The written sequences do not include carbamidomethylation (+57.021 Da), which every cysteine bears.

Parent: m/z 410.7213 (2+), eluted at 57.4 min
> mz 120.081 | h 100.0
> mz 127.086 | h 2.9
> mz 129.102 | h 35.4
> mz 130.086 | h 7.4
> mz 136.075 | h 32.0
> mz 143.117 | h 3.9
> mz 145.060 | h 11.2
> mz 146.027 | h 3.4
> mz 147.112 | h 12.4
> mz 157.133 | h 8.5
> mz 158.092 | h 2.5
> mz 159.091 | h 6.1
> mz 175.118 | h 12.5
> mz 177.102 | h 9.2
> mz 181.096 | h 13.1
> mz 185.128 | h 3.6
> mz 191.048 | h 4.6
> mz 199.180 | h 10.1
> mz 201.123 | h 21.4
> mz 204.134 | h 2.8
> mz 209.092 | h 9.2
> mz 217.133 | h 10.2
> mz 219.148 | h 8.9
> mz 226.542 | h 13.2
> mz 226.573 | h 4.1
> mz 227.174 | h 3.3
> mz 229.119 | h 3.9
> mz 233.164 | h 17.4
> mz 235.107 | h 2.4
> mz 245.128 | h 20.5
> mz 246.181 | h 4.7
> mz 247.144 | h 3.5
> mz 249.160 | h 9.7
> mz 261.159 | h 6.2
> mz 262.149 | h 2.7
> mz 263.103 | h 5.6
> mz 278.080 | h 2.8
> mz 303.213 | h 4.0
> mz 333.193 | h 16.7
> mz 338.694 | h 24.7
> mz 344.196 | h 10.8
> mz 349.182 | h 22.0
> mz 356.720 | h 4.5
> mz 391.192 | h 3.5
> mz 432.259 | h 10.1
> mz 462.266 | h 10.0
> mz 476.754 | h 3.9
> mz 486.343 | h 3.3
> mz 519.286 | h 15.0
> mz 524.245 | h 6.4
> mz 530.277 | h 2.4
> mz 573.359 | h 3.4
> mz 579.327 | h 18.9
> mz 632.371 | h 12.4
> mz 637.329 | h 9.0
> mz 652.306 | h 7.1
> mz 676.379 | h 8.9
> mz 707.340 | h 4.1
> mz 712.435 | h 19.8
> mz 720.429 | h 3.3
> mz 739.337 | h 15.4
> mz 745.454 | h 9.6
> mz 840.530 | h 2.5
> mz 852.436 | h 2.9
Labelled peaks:
y1: 147.112
y2: 333.193
y3: 432.259
y4: 579.327
y5: 676.379
y5^2: 338.694
b2: 145.060
y1-H2O: 129.102
y1-NH3: 130.086
int PFV: 344.196
int PFVW: 530.277
imm(F): 120.081
imm(W): 159.091
Top hit: GSPFVWK (confidence 0.98)
Mods: none
Chemical formula: C41H57N9O9
Precursor error: +0.1 ppm
Backbone bonds with an ion: 5 of 6
From protein: RND transporter (CBS1_00335, A0ABX5QPI9)
Species: Fervidobacterium changbaicum
Precursor neutral mass: 819.428 Da
Termini: one end was not made by the enzyme

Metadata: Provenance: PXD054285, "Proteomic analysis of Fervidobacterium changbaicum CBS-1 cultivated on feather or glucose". The origin of the sample is Fervidobacterium changbaicum. Cleaved with trypsin. Note that the instrument was Orbitrap Exploris 480.